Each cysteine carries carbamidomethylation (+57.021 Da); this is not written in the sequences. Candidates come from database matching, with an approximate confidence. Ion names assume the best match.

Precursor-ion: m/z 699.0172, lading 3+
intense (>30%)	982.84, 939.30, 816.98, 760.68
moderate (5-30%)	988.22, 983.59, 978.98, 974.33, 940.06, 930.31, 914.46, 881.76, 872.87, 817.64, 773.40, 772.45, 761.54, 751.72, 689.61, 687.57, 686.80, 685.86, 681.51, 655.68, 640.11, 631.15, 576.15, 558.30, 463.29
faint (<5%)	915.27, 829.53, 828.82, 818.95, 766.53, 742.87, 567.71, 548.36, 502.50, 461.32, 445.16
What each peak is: 461.32 is y4, 502.50 is y9++, 640.11 is y11++, 816.98 is y14++, 881.76 is y15++, 982.84 is y17++, 445.16 is b4-H2O, 576.15 is y5 or b5, 760.68 is y13++ or b13++, 939.30 is b16++ or y16++
Proposed peptide: MSDEILQQFEAVKDDKAK - near certain
Chemical formula: C90H147N23O32S; Share of listed intensity explained: 61%; Bond coverage: 6 of 17; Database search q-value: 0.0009; From protein: 5-methyltetrahydrofolate-homocysteine methyltransferase (metH, A0A0H3KAS5); Location: 543-560; Species: Staphylococcus aureus; Precursor neutral mass: 2094.030 Da; Stretches of unproven order: S2-D3, I5-Q7, Q8-F9, E10-D14, D15-K18

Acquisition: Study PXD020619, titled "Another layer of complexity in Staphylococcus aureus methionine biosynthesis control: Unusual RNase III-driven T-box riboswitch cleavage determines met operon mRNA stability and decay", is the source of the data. Organism: Staphylococcus aureus subsp. aureus str. Newman. Sample details: strain: Newman; material: cells; medium: chemically defined medium without methionine; treatment: methionine addition after methionine deprivation; dose: 10 mM methionine. For digestion, trypsin was used. MS2 resolution: low (0.5 m/z tolerance).